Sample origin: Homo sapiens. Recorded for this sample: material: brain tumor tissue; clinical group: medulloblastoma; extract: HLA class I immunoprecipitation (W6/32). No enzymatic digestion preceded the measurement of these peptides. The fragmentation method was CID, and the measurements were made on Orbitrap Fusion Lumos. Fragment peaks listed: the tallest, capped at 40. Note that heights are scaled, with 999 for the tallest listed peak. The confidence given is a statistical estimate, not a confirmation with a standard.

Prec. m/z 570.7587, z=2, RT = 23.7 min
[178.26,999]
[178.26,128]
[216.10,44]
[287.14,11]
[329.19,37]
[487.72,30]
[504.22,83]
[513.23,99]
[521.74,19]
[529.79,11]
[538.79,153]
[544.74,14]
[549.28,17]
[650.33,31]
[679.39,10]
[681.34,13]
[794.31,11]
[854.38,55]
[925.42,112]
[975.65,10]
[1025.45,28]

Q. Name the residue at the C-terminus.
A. That is proline (P).

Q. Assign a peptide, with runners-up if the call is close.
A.
1. SQAGM[Oxidation]TGYGRP (prob. 0.99)

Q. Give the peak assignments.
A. b2 (216.10) | b3 (287.14) | y3 (329.19) | b10-H2O^2+ (504.22) | b10^2+ (513.23) | y5 (549.28) | y6 (650.33) | b8-H2O (794.31) | y8 (854.38) | y9 (925.42) | b10 (1025.45)

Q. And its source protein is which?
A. Transgelin (TAGLN, Q01995), residues 186 to 196.

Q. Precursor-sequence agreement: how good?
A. Against the calculated m/z of 570.7588, the error is -0.1 ppm.